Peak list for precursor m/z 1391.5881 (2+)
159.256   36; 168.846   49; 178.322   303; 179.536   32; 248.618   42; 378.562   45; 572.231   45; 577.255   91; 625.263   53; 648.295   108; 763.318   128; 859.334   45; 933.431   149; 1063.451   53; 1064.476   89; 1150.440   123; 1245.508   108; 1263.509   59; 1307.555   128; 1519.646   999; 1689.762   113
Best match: DANTSTATDSEGIPDGWMGLDAGEESR - 90%
Modifications: none; Molecular formula: C112H172N32O49S; Precursor error: -2.0 ppm; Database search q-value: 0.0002; Organism: Rhodotorula toruloides; Observed mass: 2781.162 Da; Order not shown by the fragments: D1-E11, P14-D15, G16-W17, G19-L20, G23-R27
Fragment ions: b6-18 (572.231), y5 (577.255), y6 (648.295), y7 (763.318), b9-18 (859.334), y9 (933.431), y10 (1064.476), b12 (1150.440), b13-18 (1245.508), b13 (1263.509), y12 (1307.555), y14 (1519.646), y16 (1689.762)

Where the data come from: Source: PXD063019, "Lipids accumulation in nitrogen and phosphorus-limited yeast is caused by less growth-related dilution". Organisms in this study: Yarrowia lipolytica and Rhodotorula toruloides. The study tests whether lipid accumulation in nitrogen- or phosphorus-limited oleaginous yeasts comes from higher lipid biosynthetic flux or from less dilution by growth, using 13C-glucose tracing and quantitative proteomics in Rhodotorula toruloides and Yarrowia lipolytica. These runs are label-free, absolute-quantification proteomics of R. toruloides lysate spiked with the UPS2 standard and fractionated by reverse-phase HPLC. Recorded for this sample: strain: IFO0880; material: cells; method: label-free data-dependent acquisition, Orbitrap Fusion Lumos. Peptides were generated by digestion with trypsin. Fragmentation used: HCD.